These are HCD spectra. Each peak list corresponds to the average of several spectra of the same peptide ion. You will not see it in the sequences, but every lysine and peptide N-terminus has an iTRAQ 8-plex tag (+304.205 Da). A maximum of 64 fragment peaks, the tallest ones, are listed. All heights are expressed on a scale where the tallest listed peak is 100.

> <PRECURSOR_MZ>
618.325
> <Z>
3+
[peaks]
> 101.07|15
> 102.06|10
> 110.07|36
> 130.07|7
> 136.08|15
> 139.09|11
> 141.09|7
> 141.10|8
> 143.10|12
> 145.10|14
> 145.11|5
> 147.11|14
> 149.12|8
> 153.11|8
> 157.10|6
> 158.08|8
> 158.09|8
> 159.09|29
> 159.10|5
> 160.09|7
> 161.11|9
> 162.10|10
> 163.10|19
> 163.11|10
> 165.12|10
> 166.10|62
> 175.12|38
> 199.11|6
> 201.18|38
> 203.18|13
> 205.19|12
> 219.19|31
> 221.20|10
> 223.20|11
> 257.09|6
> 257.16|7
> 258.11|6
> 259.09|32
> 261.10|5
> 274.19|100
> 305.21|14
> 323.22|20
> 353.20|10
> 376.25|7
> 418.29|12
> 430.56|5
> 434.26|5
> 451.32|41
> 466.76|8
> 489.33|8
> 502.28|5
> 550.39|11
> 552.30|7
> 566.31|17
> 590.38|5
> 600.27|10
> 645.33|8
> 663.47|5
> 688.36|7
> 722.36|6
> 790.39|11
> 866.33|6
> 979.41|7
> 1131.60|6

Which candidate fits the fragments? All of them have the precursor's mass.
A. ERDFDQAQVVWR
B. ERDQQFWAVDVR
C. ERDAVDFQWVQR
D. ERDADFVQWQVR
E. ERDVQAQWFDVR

The answer is E, ERDVQAQWFDVR. How many b and y ions match? 3 for A, 5 for B, 3 for C, 5 for D and 10 for E.

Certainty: 0.99
Assigned peaks: 101.07 (imm(Q)) | 102.06 (imm(E)) | 158.09 (y1-NH3) | 159.09 (imm(W)) | 175.12 (y1) | 257.16 (y2-NH3) | 274.19 (y2) | 305.21 (whole tag) | 353.20 (b3²⁺) | 434.26 (b1) | 466.76 (b5²⁺) | 502.28 (b6²⁺) | 566.31 (b7²⁺) | 688.36 (b3-NH3) | 722.36 (y5) | 790.39 (b10²⁺) | 1131.60 (b7)